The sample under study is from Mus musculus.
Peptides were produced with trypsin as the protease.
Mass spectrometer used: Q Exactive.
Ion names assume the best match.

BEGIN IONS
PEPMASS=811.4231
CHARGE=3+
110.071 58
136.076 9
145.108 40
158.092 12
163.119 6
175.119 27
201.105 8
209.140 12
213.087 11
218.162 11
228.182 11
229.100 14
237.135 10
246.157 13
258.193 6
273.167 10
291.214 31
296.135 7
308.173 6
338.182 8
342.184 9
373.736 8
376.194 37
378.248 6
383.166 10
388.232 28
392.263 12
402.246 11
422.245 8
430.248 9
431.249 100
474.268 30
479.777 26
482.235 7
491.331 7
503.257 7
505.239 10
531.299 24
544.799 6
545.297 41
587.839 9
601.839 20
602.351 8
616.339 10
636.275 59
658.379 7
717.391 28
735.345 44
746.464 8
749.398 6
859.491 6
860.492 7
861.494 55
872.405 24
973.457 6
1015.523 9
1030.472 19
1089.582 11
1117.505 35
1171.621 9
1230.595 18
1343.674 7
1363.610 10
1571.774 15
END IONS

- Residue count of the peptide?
  Its length is 20 residues.

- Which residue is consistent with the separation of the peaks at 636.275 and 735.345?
  gap=99.070; residue=valine (V); residue mass=99.068

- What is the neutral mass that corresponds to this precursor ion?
  It comes to 2431.247 Da, via (m/z − 1.00728) × 3.

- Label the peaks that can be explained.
  immonium H = 110.071, tag ion = 145.108, y1-NH3 = 158.092, y1 = 175.119, internal PM-CO = 201.105, internal HV-CO = 209.140, internal DP = 213.087, a1 = 218.162, internal PM = 229.100, internal HV = 237.135, b1 = 246.157, internal GTH = 296.135, internal THV = 338.182, internal PML = 342.184, b4++ = 373.736, y4 = 376.194, internal SGTH = 383.166, internal DK(itraq4) = 388.232, b5-H2O++ = 422.245, b5++ = 431.249, b3 = 474.268, b6++ = 479.777, internal DK(itraq4)D = 503.257, y5 = 505.239, b7++ = 545.297, b8++ = 601.839, internal LDK(itraq4)D = 616.339, y6 = 636.275, b9++ = 658.379, y7 = 735.345, b4 = 746.464, b5 = 861.494, y8 = 872.405, y9 = 973.457, y10 = 1030.472, b7 = 1089.582, y11 = 1117.505, y12 = 1230.595, y13 = 1343.674, y15 = 1571.774

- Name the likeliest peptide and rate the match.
  (itraq4)-TLDK(itraq4)DPMLLSGTHVMEGSGR
Est. probability: 0.99

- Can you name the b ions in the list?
  b1, b3, b4, b5, b6, b7, b8 and b9.